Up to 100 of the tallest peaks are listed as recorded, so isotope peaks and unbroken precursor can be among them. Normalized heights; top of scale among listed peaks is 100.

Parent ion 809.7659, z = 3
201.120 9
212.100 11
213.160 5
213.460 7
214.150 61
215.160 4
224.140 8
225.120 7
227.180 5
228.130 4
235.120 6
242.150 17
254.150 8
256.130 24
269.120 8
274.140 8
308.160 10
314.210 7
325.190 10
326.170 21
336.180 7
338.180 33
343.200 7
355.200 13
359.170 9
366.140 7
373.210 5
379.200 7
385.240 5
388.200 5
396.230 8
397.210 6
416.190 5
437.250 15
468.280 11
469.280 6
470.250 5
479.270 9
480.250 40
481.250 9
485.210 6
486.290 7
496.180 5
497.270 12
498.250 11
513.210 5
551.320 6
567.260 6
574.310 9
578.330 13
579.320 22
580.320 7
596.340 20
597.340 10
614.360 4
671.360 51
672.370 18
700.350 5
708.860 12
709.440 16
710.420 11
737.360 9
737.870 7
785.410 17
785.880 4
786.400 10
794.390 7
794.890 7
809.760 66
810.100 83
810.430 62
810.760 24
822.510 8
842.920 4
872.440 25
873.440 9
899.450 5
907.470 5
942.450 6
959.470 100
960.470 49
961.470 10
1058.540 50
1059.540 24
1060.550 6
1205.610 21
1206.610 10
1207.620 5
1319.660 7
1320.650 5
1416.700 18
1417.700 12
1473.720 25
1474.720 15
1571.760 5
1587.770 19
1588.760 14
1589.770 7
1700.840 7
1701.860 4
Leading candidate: QITATVLINGPNFVSSNPHVYR [99%]
Mods: none | Monoisotopic mass: 2426.2706 Da | Intensity explained: 73% | Cleavages seen: 17 of 21 | Protein: Bile acid-CoA:amino acid N-acyltransferase (Baat, Q63276) | Residues: 250-271 | Organism: Rattus norvegicus | Measured neutral mass: 2426.276 Da
Fragment annotation: 338.180 y2, 437.250 y3, 574.310 y4, 671.360 y5, 336.180 y5^2, 785.410 y6, 872.440 y7, 959.470 y8, 1058.540 y9, 1205.610 y10, 1319.660 y11, 1416.700 y12, 708.860 y12^2, 1473.720 y13, 737.360 y13^2, 1587.770 y14, 794.390 y14^2, 1700.840 y15, 907.470 y16^2, 242.150 b2, 343.200 b3, 614.360 b6, 942.450 y8-NH3, 700.350 y12-NH3^2, 785.880 y14-NH3^2, 224.140 b2-H2O, 225.120 b2-NH3, 325.190 b3-H2O, 326.170 b3-NH3, 396.230 b4-H2O, 397.210 b4-NH3, 497.270 b5-H2O, 498.250 b5-NH3, 596.340 b6-H2O, 710.420 b7-NH3, 822.510 b8-H2O, 809.760 prec^3, 213.160 VL internal, 235.120 PH internal, 256.130 TAT-H2O internal, 274.140 TAT internal, 314.210 TVL internal, 359.170 PNF internal, 373.210 TATV internal, 416.190 GPNF internal, 597.340 b6-H2O isotope, 794.890 y14^2 isotope, 810.100 prec^3 isotope, 810.430 prec^3 2nd isotope, 810.760 prec^3 3rd isotope, 873.440 y7 isotope, 960.470 y8 isotope, 961.470 y8 2nd isotope, 1059.540 y9 isotope, 1060.550 y9 2nd isotope, 1206.610 y10 isotope, 1207.620 y10 2nd isotope, 1417.700 y12 isotope, 1474.720 y13 isotope, 1588.760 y14 isotope, 1589.770 y14 2nd isotope

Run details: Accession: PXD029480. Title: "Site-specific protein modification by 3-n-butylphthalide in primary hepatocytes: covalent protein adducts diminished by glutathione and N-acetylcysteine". Species: Rattus norvegicus. The protein sample was treated with trypsin for digestion. MS/MS acquired on Q Exactive HF-X.